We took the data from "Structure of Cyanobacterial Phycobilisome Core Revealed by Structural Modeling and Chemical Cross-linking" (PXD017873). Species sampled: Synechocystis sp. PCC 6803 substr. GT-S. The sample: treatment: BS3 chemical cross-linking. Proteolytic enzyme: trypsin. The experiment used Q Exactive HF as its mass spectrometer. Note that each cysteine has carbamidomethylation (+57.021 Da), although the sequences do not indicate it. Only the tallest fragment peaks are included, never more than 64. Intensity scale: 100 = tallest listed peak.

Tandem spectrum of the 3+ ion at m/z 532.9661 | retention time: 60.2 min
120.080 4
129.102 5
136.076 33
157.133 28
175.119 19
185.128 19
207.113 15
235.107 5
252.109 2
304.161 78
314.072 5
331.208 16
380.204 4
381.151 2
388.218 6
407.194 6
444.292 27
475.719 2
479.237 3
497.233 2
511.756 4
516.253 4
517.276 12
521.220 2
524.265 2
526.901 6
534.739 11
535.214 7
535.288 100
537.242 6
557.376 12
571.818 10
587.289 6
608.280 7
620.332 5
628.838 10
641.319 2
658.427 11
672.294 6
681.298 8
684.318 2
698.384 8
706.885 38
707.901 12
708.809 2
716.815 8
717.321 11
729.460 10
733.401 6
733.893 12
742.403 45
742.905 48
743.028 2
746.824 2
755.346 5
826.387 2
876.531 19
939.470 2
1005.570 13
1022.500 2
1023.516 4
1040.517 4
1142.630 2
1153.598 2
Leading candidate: IAGVNHEFATILGVR
Conf.: 0.99
Calculated mass: 1595.8784 Da | Precursor mass error: -1.2 ppm | Share of listed intensity explained: 48% | Backbone bonds with an ion: 12 of 14 | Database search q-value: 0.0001 | Order not shown by the fragments: G3-V4, G13-V14
Marked peaks: 120.08: immonium F, 157.13: a2, 175.12: y1, 185.13: b2, 252.11: int. NH, 331.21: y3, 381.15: int. NHE, 444.29: y4, 511.76: b10-H2O^2, 557.38: y5, 571.82: y10^2, 620.33: y11-NH3^2, 628.84: y11^2, 658.43: y6, 706.89: y13^2, 729.46: y7, 733.40: y14-H2O^2, 733.89: y14-NH3^2, 742.40: y14^2, 742.91: y14^2 isotope, 876.53: y8, 939.47: b9, 1005.57: y9, 1022.50: b10-H2O, 1040.52: b10, 1142.63: y10, 1153.60: b11